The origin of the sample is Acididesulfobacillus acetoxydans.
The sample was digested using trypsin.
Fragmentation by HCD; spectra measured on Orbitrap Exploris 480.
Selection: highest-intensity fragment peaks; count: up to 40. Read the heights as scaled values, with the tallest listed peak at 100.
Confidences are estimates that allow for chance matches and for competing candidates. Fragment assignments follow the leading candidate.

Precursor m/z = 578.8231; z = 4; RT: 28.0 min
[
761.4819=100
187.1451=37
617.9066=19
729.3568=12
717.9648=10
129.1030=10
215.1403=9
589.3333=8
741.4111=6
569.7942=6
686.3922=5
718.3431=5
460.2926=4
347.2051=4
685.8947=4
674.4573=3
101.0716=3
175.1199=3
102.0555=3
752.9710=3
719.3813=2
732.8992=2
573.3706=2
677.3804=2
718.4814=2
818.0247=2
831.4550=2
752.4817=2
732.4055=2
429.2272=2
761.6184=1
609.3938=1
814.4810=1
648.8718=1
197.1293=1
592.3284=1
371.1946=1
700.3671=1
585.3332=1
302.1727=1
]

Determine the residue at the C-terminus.
Arginine [R].

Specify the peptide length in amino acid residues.
21 residues in total.

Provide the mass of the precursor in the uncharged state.
With 1.00728 as the proton mass, (m/z − 1.00728) × 4 = 2311.263 Da.

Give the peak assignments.
175.1199 = y1, 347.2051 = y3, 460.2926 = y4, 589.3333 = y5, 831.4550 = y7, 585.3332 = b5, 686.3922 = b6, 814.4810 = b7, 592.3284 = b11(2+), 648.8718 = b12(2+), 677.3804 = b13(2+), 741.4111 = b14(2+), 700.3671 = y6-H2O, 732.4055 = b14-H2O(2+), 732.8992 = b14-NH3(2+), 101.0716 = immonium Q, 102.0555 = immonium E

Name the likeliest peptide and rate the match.
RLDSLTKPQGSLGQLEEIATR
Confidence: high
Other possibilities: none found